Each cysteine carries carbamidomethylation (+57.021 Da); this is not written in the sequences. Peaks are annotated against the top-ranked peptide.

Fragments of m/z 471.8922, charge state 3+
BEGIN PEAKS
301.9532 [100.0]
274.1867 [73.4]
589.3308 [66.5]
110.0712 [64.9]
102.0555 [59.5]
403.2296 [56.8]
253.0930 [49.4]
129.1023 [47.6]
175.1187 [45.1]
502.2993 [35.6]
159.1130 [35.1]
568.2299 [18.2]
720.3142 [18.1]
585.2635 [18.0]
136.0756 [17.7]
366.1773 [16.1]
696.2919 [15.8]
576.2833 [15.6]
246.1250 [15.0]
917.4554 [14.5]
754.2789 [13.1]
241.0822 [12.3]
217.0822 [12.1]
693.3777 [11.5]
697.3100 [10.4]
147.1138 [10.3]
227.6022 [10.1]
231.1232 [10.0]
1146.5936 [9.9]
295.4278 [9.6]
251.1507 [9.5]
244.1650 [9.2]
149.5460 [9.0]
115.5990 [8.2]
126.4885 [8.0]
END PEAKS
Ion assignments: 102.06 immonium E, 110.07 immonium H, 175.12 y(1), 217.08 internal ES, 251.15 internal HL, 253.09 b(2), 274.19 y(2), 366.18 b(3), 403.23 y(3), 502.30 y(4), 568.23 b(5), 589.33 y(5), 696.29 b(6)
Possible identities:
1) DHLSDQESVEVR (prob. 99%)
Elemental formula: C57H92N18O24; Calculated mass: 1412.6532 Da; Precursor error: +1.1 ppm; Precursor neutral mass: 1412.655 Da

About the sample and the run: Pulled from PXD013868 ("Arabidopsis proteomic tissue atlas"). This one is from Arabidopsis thaliana. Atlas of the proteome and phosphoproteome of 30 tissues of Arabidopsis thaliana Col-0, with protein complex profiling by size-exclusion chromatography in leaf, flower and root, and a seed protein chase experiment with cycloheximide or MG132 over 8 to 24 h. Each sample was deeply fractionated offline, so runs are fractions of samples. Recorded for this sample: strain: Columbia-0; genotype: wild type. Digestion enzyme: trypsin. The measurements used Q Exactive HF as the mass spectrometer and HCD for fragmentation.